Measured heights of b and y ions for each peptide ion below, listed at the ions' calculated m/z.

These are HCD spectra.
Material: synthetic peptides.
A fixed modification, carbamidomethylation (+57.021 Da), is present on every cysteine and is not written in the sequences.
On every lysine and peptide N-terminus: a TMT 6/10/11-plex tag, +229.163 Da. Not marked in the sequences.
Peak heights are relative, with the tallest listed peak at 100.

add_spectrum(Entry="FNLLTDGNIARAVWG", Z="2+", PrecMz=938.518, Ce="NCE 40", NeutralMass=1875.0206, data={262.119: (10, "y(2)"), 377.239: (38, "b(1)"), 491.282: (70, "b(2)"), 588.325: (6, "y(5)"), 604.366: (43, "b(3)"), 659.362: (7, "y(6)"), 717.450: (36, "b(4)"), 722.909: (11, "b(11)(2+)"), 758.428: (3, "b(12)(2+)"), 772.446: (5, "y(7)"), 818.497: (11, "b(5)"), 886.489: (4, "y(8)"), 933.524: (23, "b(6)"), 943.511: (100, "y(9)"), 990.546: (9, "b(7)"), 1058.538: (8, "y(10)"), 1104.589: (22, "b(8)"), 1159.585: (10, "y(11)"), 1217.673: (4, "b(9)"), 1272.670: (13, "y(12)"), 1288.710: (3, "b(10)"), 1385.754: (6, "y(13)"), 1499.797: (5, "y(14)")})

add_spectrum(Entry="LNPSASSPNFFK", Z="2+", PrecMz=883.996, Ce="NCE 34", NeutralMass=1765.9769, data={343.254: (61, "b(1)"), 376.276: (43, "y(1)"), 457.297: (100, "b(2)"), 523.344: (24, "y(2)"), 554.350: (5, "b(3)"), 641.382: (13, "b(4)"), 655.851: (5, "y(10)(2+)"), 670.413: (13, "y(3)"), 712.419: (16, "b(5)"), 712.872: (2, "y(11)(2+)"), 784.456: (4, "y(4)"), 799.451: (15, "b(6)"), 881.508: (49, "y(5)"), 886.483: (21, "b(7)"), 968.540: (14, "y(6)"), 1055.572: (16, "y(7)"), 1097.579: (5, "b(9)"), 1126.609: (7, "y(8)"), 1213.641: (5, "y(9)"), 1244.647: (4, "b(10)"), 1310.694: (26, "y(10)"), 1391.716: (2, "b(11)"), 1424.737: (7, "y(11)")})

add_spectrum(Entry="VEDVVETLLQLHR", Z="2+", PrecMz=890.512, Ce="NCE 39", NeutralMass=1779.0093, data={175.119: (54, "y(1)"), 312.178: (12, "y(2)"), 329.239: (39, "b(1)"), 425.262: (9, "y(3)"), 458.281: (27, "b(2)"), 553.320: (18, "y(4)"), 573.308: (100, "b(3)"), 666.405: (7, "y(5)"), 672.377: (32, "b(4)"), 771.445: (27, "b(5)"), 779.489: (8, "y(6)"), 803.456: (2, "b(12)(2+)"), 880.536: (21, "y(7)"), 900.488: (25, "b(6)"), 1001.535: (23, "b(7)"), 1009.579: (15, "y(8)"), 1108.647: (20, "y(9)"), 1114.619: (13, "b(8)"), 1207.716: (36, "y(10)"), 1227.703: (12, "b(9)"), 1322.743: (16, "y(11)"), 1355.762: (11, "b(10)"), 1451.785: (23, "y(12)"), 1468.846: (3, "b(11)")})

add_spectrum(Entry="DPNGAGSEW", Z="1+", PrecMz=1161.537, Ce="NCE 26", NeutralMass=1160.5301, data={345.197: (68, "b(1)"), 442.250: (2, "b(2)"), 556.293: (21, "b(3)"), 606.252: (4, "y(6)"), 684.351: (38, "b(5)"), 720.295: (2, "y(7)"), 741.373: (20, "b(6)"), 817.348: (100, "y(8)"), 828.405: (24, "b(7)"), 957.448: (86, "b(8)")})

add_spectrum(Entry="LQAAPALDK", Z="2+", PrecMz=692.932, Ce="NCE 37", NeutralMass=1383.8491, data={343.254: (57, "b(1)"), 376.276: (100, "y(1)"), 386.742: (3, "y(5)(2+)"), 471.313: (63, "b(2)"), 491.303: (21, "y(2)"), 542.350: (72, "b(3)"), 604.387: (15, "y(3)"), 613.387: (85, "b(4)"), 675.424: (8, "y(4)"), 710.440: (3, "b(5)"), 772.477: (98, "y(5)"), 781.477: (12, "b(6)"), 843.514: (28, "y(6)"), 894.561: (7, "b(7)"), 914.551: (18, "y(7)"), 1009.588: (19, "b(8)"), 1042.609: (14, "y(8)")})

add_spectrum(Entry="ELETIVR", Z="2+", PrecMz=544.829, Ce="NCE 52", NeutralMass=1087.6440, data={175.119: (100, "y(1)"), 274.187: (13, "y(2)"), 359.213: (88, "b(1)"), 387.271: (5, "y(3)"), 472.297: (51, "b(2)"), 488.319: (12, "y(4)"), 601.339: (75, "b(3)"), 617.362: (2, "y(5)"), 702.387: (17, "b(4)"), 730.446: (4, "y(6)")})

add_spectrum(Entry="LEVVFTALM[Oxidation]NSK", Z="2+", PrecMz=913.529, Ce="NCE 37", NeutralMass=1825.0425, data={343.254: (38, "b(1)"), 376.276: (26, "y(1)"), 463.308: (23, "y(2)"), 472.297: (100, "b(2)"), 571.365: (83, "b(3)"), 577.351: (28, "y(3)"), 670.434: (73, "b(4)"), 724.386: (5, "y(4)"), 817.502: (35, "b(5)"), 837.470: (5, "y(5)"), 908.507: (4, "y(6)"), 918.550: (25, "b(6)"), 989.587: (24, "b(7)"), 1009.555: (5, "y(7)"), 1102.671: (18, "b(8)"), 1156.623: (6, "y(8)"), 1255.692: (4, "y(9)"), 1354.760: (2, "y(10)"), 1483.803: (1, "y(11)")})

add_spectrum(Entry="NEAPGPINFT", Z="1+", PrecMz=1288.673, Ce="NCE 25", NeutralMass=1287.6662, data={344.213: (6, "b(1)"), 473.256: (23, "b(2)"), 544.293: (72, "b(3)"), 591.314: (5, "y(5)"), 641.346: (7, "b(4)"), 648.335: (1, "y(6)"), 698.367: (16, "b(5)"), 745.388: (100, "y(7)"), 795.420: (1, "b(6)"), 816.425: (14, "y(8)"), 908.504: (21, "b(7)"), 945.468: (1, "y(9)"), 1022.547: (14, "b(8)"), 1169.615: (19, "b(9)")})

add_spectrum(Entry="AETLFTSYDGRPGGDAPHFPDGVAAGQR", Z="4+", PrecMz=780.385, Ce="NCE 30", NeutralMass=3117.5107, data={175.119: (2, "y(1)"), 360.199: (1, "y(3)"), 430.250: (1, "b(2)"), 431.236: (2, "y(4)"), 435.725: (13, "y(9)(2+)"), 502.273: (4, "y(5)"), 509.259: (10, "y(10)(2+)"), 531.298: (1, "b(3)"), 577.789: (4, "y(11)(2+)"), 601.342: (1, "y(6)"), 621.307: (7, "y(19)(3+)"), 626.315: (3, "y(12)(2+)"), 644.382: (5, "b(4)"), 658.363: (15, "y(7)"), 661.834: (7, "y(13)(2+)"), 701.343: (61, "b(18)(3+)"), 735.875: (7, "b(11)(2+)"), 750.366: (23, "b(19)(3+)"), 776.369: (7, "y(16)(2+)"), 791.450: (4, "b(5)"), 821.059: (4, "b(21)(3+)"), 824.895: (4, "y(17)(2+)"), 841.423: (1, "b(14)(2+)"), 870.443: (100, "y(9)"), 892.498: (2, "b(6)"), 896.768: (2, "b(24)(3+)"), 897.097: (2, "y(26)(3+)"), 898.936: (35, "b(15)(2+)"), 920.447: (2, "b(25)(3+)"), 934.455: (58, "b(16)(2+)"), 979.530: (2, "b(7)"), 982.981: (11, "b(17)(2+)"), 1017.511: (14, "y(10)"), 1051.511: (21, "b(18)(2+)"), 1114.017: (1, "y(22)(2+)"), 1125.045: (7, "b(19)(2+)"), 1154.570: (3, "y(11)"), 1257.620: (8, "b(9)")})

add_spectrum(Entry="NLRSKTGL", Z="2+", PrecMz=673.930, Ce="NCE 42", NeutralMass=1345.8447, data={344.213: (100, "b(1)"), 445.785: (24, "y(6)(2+)"), 457.297: (47, "b(2)"), 502.327: (33, "y(7)(2+)"), 529.348: (20, "b(5)(2+)"), 608.382: (46, "b(7)(2+)"), 613.398: (42, "b(3)"), 647.429: (28, "y(4)"), 700.430: (28, "b(4)"), 734.461: (75, "y(5)"), 890.562: (16, "y(6)")})

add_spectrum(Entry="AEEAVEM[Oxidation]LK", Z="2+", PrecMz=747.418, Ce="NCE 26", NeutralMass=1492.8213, data={301.207: (62, "b(1)"), 376.276: (96, "y(1)"), 430.250: (73, "b(2)"), 489.360: (37, "y(2)"), 559.292: (100, "b(3)"), 630.330: (70, "b(4)"), 636.395: (48, "y(3)"), 729.398: (93, "b(5)"), 765.438: (43, "y(4)"), 858.441: (92, "b(6)"), 864.506: (35, "y(5)"), 935.543: (44, "y(6)"), 1005.476: (30, "b(7)"), 1064.586: (32, "y(7)"), 1118.560: (44, "b(8)"), 1193.629: (32, "y(8)")})

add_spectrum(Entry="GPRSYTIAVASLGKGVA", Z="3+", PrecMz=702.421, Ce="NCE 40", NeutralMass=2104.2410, data={189.123: (1, "y(2)"), 270.676: (5, "b(3)(2+)"), 287.192: (3, "b(1)"), 314.192: (3, "b(4)(2+)"), 395.724: (2, "b(5)(2+)"), 446.248: (22, "b(6)(2+)"), 502.790: (37, "b(7)(2+)"), 538.309: (100, "b(8)(2+)"), 540.346: (1, "b(3)"), 587.843: (42, "b(9)(2+)"), 603.403: (9, "y(4)"), 623.361: (26, "b(10)(2+)"), 660.424: (41, "y(5)"), 666.877: (12, "b(11)(2+)"), 751.930: (1, "b(13)(2+)"), 790.441: (1, "b(5)"), 860.540: (20, "y(7)"), 891.489: (7, "b(6)"), 930.559: (2, "b(14)(2+)"), 931.577: (17, "y(8)"), 1004.573: (7, "b(7)"), 1030.646: (4, "y(9)"), 1075.610: (16, "b(8)"), 1101.683: (3, "y(10)"), 1174.678: (4, "b(9)"), 1245.715: (2, "b(10)"), 1332.747: (3, "b(11)")})

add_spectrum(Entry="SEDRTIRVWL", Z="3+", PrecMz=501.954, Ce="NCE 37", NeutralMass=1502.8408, data={132.102: (45, "y(1)"), 317.202: (30, "b(1)"), 318.181: (15, "y(2)"), 359.190: (50, "b(4)(2+)"), 409.714: (15, "b(5)(2+)"), 417.250: (10, "y(3)"), 446.245: (100, "b(2)"), 466.256: (20, "b(6)(2+)"), 472.295: (100, "y(7)(2+)"), 529.809: (100, "y(8)(2+)"), 544.307: (5, "b(7)(2+)"), 561.272: (90, "b(3)"), 573.351: (30, "y(4)"), 594.330: (15, "y(9)(2+)"), 686.435: (20, "y(5)"), 787.482: (35, "y(6)")})